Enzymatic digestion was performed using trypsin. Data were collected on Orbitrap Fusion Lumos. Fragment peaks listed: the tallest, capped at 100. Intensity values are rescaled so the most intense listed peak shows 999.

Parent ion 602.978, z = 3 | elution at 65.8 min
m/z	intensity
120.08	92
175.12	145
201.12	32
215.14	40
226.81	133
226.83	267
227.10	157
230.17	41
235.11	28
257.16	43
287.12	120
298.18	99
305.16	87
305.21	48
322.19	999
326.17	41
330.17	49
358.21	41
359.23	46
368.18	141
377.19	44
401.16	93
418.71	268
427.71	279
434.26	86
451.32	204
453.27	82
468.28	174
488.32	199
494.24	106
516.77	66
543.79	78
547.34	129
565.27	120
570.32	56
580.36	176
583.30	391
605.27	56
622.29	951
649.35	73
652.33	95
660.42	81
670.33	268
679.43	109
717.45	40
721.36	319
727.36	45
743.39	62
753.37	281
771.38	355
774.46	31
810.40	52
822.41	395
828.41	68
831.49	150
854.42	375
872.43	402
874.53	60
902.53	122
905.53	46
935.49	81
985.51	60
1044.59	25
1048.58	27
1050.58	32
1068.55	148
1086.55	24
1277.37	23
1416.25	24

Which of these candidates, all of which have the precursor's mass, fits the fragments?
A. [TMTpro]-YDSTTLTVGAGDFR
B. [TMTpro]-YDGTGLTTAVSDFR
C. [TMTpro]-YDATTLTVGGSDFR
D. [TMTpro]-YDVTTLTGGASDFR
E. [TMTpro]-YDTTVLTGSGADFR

Candidate A, [TMTpro]-YDSTTLTVGAGDFR. Compare the matched b and y ions: 15 for A, 5 for B, 5 for C, 5 for D and 6 for E.

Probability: 0.99
Annotated peaks: y1 175.12, y2 322.19, y4 494.24, y5 565.27, y6 622.29, y7 721.36, y8 822.41, y9 935.49, b1 468.28, b2 583.30, b3 670.33, b4 771.38, b5 872.43, b6 985.51, b7 1086.55, y2-NH3 305.16, y6-NH3 605.27, b3-H2O 652.33, b4-H2O 753.37, b5-H2O 854.42, b7-H2O 1068.55, a4 743.39, internal TV 201.12, internal TL 215.14, immonium F 120.08, whole tag 305.21
Probably mixed in: [TMTpro]-ELLGGGAPEVEK[TMTpro], 3+, precursor 603.02. Ions: y1 451.32, b2 547.34, y2 580.36, b3 660.42, y3 679.43, b4 717.45, b5 774.46, b6 831.49, b7 902.53